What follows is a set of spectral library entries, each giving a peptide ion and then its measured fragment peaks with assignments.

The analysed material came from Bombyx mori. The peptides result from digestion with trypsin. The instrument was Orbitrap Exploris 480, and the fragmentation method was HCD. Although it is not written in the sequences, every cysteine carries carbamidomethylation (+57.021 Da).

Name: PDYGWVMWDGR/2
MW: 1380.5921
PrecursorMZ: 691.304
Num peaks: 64
147.113 54
155.082 19
157.061 18
159.092 36 imm W
162.092 23
169.098 17
175.071 13
175.119 39 y1
183.150 21
185.093 46 a2
199.108 41
200.140 22
201.124 16
203.067 25
207.114 26
211.145 16
213.088 100 b2
217.135 22
226.119 28
227.103 56
232.141 61 y2
244.166 13
245.130 17
249.160 58
251.103 18
277.156 13
293.114 13
297.193 14
304.130 22
318.094 41
357.251 32
374.173 28
376.151 16 b3
433.171 12 b4
444.285 19
501.269 12
533.239 14
591.257 23
604.348 15
607.349 15
615.363 75
635.313 41
664.289 42 y5
668.320 41
703.420 14
744.410 15
763.357 58 y6
781.405 77
880.472 44
891.473 22
896.454 30
949.438 27 y7
951.513 23
988.529 55
1006.460 58 y8
1027.529 23
1043.524 54
1048.567 22
1105.586 82
1156.570 13
1169.524 48 y9
1172.566 43
1269.622 26
1284.548 36 y10
Probability correct: 99%

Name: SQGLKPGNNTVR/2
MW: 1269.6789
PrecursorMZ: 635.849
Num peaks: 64
136.076 5
143.118 2 int(GL-28)
147.113 6
158.093 2 y1-17
171.114 2 int(GL)
175.120 14 y1
181.061 3
185.093 2
186.088 2 int(QG)
198.088 1 b2-18
199.073 3 b2-17
201.124 2 int(TV)
215.140 1
216.099 18 b2
225.099 3
229.118 2
234.123 2
242.187 4 int(LK)
243.135 1
244.166 3
256.094 4 b3-17
272.173 3
273.120 40 b3
274.188 2 y2
293.058 3
294.183 4
299.171 1 int(QGL)
299.210 2 int(GLK)
341.183 3
343.162 8
358.211 10 y3-17
369.179 2 b4-17
379.204 3 y7^2
386.205 6 b4
391.200 2
408.226 7
443.250 7 y8^2
462.242 2
490.230 2
518.225 1
528.304 4 y10^2
537.271 3
571.318 4
583.821 2 y11-17^2
603.301 1
609.317 1
617.321 1
618.326 4
619.316 2
626.844 4 precursor-18^2
660.347 3 y6
661.338 2
697.357 2
739.390 2 y7-18
740.371 5 y7-17
757.397 100 y7
868.472 2 y8-17
885.494 18 y8
932.435 2
998.585 3 y9
1027.557 1
1038.566 1 y10-17
1045.592 2
1055.600 15 y10
Probability correct: 99%

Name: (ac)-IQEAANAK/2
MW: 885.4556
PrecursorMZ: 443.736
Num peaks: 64
97.029 21
100.112 5
101.071 10 imm Q
102.055 9 imm E
109.029 6
110.072 10
126.092 45
127.039 18
127.051 5
128.107 100 a1
129.102 31 y1-18
130.087 22 y1-17
136.076 16
143.082 5
143.118 13
145.050 11
145.062 7
145.097 14
147.113 36 y1
155.118 11
157.061 5
159.092 5
171.113 6
173.056 9
173.129 14
175.119 29
204.135 7
214.101 4
218.150 9 y2
228.135 11
228.615 6
240.135 7
257.126 4 int(AAN)
260.197 8
272.136 10
284.162 5 b2
285.158 5
315.166 5 y3-17
332.194 9 y3
347.168 27
359.697 31
374.241 6
403.232 8 y4
416.240 10
456.220 8
474.269 15 y5
491.258 18
493.259 6
499.264 7
502.263 15
585.300 5 y6-18
600.310 5
603.311 24 y6
604.330 11
628.307 26
658.390 24
661.366 11
707.371 8
713.378 7
714.345 18 y7-17
718.387 49
731.371 11 y7
789.424 7
831.470 5
Probability correct: 90%

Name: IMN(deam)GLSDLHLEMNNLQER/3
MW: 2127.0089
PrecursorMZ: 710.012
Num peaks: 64
159.092 3
164.083 4
169.134 100
172.116 5
175.119 17 y1
187.144 9
193.098 5
197.129 6
201.124 4 int(LS)
207.113 5
215.139 7
217.137 97 a2
223.156 5 int(LH-28)
235.108 10
245.132 12 b2
251.151 11 int(LH)
258.145 5 int(GLS)
260.198 8
286.140 6 int(N(deam)GL)
304.163 4 y2
348.195 5
349.196 6
361.245 9
362.248 10
389.186 4
431.231 11
432.231 23
449.240 6
450.243 14
470.188 5
475.334 5
488.200 7
545.314 12
573.287 4
601.288 5
642.313 22 y10^2
659.350 5 y5
691.430 6
698.856 11 y11^2
738.344 17
756.372 6 y12^2
773.393 12 y6
799.886 13 y13^2
851.428 9
856.431 4 y14^2
869.382 5
884.939 20 y15^2
904.432 25 y7
933.448 10 y16-18^2
933.944 17 y16-17^2
942.453 62 y16^2
980.472 7
998.968 5 y17-18^2
1007.974 21 y17^2
1033.476 50 y8
1111.515 5
1129.537 3 y9-17
1146.560 58 y9
1205.600 4
1283.619 38 y10
1396.701 8 y11
1397.686 4
1511.729 5 y12
1598.762 4 y13
Probability correct: 99%